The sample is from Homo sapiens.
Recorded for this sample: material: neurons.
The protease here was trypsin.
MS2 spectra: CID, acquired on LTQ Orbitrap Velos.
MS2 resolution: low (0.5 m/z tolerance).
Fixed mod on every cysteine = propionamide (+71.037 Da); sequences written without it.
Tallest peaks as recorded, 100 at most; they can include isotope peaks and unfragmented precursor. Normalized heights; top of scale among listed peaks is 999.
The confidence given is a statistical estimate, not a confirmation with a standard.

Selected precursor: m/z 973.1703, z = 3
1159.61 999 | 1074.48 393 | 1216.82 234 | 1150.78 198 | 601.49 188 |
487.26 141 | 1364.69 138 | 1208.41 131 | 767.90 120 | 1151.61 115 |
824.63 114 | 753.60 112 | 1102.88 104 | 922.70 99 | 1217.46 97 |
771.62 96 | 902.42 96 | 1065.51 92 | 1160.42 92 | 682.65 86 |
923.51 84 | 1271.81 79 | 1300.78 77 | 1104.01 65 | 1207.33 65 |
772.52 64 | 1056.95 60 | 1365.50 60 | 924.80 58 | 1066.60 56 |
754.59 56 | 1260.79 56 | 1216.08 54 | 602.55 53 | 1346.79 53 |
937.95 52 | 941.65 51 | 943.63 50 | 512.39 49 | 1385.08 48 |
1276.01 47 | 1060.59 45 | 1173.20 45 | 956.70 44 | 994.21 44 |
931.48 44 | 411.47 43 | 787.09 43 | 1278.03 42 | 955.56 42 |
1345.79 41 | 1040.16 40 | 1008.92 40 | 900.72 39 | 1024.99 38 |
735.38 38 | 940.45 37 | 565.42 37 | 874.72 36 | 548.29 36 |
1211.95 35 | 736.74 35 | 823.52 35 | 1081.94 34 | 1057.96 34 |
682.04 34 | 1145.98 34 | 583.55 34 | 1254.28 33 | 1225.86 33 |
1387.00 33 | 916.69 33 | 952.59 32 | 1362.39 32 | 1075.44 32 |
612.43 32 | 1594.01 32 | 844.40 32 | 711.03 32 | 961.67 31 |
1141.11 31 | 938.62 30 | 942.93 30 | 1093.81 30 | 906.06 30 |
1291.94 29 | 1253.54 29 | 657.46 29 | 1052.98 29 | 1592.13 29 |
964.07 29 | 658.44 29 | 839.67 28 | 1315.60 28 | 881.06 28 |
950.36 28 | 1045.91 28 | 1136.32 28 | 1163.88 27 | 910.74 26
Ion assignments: y(5) 487.26 | y(6) +N 601.49 | y(8) +GI 771.62 | y(10) +GI 941.65 | y(13) +TND 1271.81 | b(5) 548.29 | b(7) +FK 823.52 | b(8) +V 922.70 | b(15)²⁺ 767.90 | b(21)²⁺ 1074.48 | b(22)²⁺ +G 1102.88 | b(27)²⁺ 1364.69 | y(8)-H2O 753.60 | b(21)-H2O²⁺ 1065.51 | y(6)+i 602.55
Interpretation: FAAEEFKVPAATSAIITNDGIGINPAQTA - high, 99%
Modifications: none
Calculated mass: 2916.4869 Da
Precursor mass error: +0.7 ppm
Taxon: Homo sapiens
Observed mass: 2916.489 Da
Peptide ends: one end was not made by the enzyme